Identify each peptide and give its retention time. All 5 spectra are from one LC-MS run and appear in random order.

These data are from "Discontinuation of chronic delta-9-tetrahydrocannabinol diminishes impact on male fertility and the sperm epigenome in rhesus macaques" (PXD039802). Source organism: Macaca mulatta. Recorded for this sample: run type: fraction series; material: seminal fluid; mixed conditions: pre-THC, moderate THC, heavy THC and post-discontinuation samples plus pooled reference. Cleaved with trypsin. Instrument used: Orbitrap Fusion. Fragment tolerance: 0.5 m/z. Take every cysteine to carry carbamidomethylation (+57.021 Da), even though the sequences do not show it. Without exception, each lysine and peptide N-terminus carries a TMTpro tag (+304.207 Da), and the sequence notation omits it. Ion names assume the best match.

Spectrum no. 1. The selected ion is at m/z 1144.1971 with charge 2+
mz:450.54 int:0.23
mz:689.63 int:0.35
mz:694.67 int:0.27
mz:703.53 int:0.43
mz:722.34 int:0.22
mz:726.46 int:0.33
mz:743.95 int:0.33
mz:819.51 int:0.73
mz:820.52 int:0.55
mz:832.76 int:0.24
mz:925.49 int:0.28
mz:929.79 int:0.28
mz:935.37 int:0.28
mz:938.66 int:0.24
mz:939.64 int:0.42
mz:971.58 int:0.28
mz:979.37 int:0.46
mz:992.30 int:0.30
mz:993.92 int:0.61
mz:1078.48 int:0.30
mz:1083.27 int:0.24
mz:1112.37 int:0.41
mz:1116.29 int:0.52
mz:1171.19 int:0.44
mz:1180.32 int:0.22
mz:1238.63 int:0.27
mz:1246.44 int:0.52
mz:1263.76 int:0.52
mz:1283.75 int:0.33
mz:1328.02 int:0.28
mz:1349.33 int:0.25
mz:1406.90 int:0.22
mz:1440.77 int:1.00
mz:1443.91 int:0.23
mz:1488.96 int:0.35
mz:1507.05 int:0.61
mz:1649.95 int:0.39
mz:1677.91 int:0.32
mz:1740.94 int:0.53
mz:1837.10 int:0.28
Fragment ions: 819.51 (y5+) | 1507.05 (y9+) | 1740.94 (y11+) | 703.53 (y8++) | 939.64 (b6+) | 1837.10 (b12+) | 694.67 (b3+ or y8-H2O++) | 722.34 (y4+)
Candidate: LEFSTGPKPSIAK (high, 99%)
Eluted at 43.2 min

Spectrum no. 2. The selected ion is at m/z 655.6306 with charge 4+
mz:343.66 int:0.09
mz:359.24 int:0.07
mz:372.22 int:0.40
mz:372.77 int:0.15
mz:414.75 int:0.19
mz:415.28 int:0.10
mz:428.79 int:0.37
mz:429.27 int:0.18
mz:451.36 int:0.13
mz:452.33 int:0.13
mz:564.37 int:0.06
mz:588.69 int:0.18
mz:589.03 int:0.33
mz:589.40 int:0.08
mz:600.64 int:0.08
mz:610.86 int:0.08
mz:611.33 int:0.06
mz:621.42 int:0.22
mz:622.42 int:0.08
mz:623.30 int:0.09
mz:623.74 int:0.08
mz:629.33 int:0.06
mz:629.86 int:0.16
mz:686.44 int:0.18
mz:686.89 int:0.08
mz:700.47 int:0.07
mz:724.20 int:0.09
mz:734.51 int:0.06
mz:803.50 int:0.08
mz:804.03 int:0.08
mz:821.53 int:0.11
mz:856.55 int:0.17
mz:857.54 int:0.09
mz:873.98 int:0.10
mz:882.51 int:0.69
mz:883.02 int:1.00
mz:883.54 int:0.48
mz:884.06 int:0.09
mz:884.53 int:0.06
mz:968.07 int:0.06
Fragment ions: 882.51 (y13++) | 372.22 (b4++) | 428.79 (b5++) | 589.03 (y13+++) | 621.42 (y3+) | 686.44 (b3+) | 856.55 (b5+) | 452.33 (b1+) | 451.36 (y1+) | 821.53 (y5+) | 343.66 (b3++) | 857.54 (b5+ iso1) | 622.42 (y3+ iso1) | 803.50 (y5-H2O+) | 610.86 (y8++) | 700.47 (b10++) | 564.37 (y2+) | 734.51 (y4+)
Candidate: FPHGIPFLADYVHSLGLK (high, 99%)
Eluted at 107.7 min

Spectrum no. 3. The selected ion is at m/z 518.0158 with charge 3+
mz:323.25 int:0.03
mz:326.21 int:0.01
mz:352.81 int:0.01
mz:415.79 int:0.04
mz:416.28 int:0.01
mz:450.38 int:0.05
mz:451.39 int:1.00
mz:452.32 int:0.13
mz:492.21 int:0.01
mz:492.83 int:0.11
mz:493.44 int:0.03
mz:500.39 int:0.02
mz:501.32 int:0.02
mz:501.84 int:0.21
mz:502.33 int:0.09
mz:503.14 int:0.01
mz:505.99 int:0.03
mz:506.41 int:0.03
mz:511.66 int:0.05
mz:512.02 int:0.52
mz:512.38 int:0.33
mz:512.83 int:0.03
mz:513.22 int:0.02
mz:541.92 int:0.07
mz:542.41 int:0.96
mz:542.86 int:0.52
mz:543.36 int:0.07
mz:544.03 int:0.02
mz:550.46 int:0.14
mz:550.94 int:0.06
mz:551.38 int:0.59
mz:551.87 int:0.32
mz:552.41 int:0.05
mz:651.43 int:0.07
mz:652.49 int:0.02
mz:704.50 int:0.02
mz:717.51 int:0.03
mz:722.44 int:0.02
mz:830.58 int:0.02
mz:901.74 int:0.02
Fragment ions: 451.39 (y1+) | 542.41 (b8-H2O++) | 551.38 (b8++) | 512.38 (precursor-H2O+++) | 501.84 (b7++) | 550.46 (y2+) | 452.32 (y1+ iso1) | 492.83 (b7-H2O++) | 651.43 (y3+) | 511.66 (y7++) | 415.79 (b5++) | 717.51 (b4+) | 652.49 (y3+ iso1) | 830.58 (b5+)
Candidate: LLSVLATVK (high, 99%)
Eluted at 104.0 min

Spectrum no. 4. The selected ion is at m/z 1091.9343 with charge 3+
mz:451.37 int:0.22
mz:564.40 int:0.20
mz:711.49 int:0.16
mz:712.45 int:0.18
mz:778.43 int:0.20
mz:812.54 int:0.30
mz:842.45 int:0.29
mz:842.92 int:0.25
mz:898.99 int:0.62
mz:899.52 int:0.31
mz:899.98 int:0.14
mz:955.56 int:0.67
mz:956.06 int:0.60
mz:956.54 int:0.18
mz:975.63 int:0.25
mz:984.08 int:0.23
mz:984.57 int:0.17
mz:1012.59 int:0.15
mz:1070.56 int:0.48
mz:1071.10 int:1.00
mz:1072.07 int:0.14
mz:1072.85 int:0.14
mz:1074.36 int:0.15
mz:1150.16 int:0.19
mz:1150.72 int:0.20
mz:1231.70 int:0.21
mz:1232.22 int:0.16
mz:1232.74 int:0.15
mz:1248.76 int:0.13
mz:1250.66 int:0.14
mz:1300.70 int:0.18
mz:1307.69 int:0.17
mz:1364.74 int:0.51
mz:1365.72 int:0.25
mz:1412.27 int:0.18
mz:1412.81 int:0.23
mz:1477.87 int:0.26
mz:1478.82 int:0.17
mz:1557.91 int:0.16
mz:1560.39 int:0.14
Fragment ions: 955.56 (b11++) | 898.99 (b10++) | 1364.74 (y10+) | 812.54 (y4+) | 842.45 (b9++) | 1477.87 (y11+) | 975.63 (y5+) | 1365.72 (y10+ iso1) | 984.08 (b12++) | 451.37 (y1+) | 1231.70 (b17++) | 564.40 (y2+) | 778.43 (b4+) | 1150.16 (b16++) | 712.45 (b7++) | 1412.27 (b20++) | 1307.69 (y9+) | 1478.82 (y11+ iso1) | 711.49 (y3+) | 1012.59 (b13++) | 1250.66 (y8+) | 1248.76 (y17++)
Candidate: NMLDKVNEMIIGGGM[+15.9949]AYTFLK (high, 99%)
Eluted at 116.8 min

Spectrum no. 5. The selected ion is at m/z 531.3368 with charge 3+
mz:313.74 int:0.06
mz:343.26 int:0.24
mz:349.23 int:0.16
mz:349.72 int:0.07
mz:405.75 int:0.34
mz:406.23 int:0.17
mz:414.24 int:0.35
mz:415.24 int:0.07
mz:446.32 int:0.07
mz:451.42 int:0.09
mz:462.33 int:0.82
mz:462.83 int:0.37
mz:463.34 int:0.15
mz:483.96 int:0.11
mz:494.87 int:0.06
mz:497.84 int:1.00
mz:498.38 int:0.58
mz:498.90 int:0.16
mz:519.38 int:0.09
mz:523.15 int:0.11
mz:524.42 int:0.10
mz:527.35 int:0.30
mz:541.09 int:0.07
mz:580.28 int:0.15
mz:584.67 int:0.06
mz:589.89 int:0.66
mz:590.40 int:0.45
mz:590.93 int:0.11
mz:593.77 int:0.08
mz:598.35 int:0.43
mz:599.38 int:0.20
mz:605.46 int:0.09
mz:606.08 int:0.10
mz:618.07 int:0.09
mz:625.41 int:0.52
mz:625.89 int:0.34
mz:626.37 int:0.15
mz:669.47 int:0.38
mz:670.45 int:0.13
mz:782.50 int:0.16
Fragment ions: 497.84 (b7++) | 462.33 (b6++) | 589.89 (b9++) | 625.41 (b10++) | 598.35 (y6+) | 669.47 (y7+) | 414.24 (y4+) | 405.75 (b5++) | 527.35 (y5+) | 343.26 (y3+) | 599.38 (y6+ iso1) | 349.23 (b4++) | 782.50 (y8+) | 670.45 (y7+ iso1) | 483.96 (y10++) | 524.42 (b8-H2O++) | 415.24 (y4+ iso1) | 313.74 (b3++)
Candidate: LAHALLAALAPAR (high, 99%)
Eluted at 93.0 min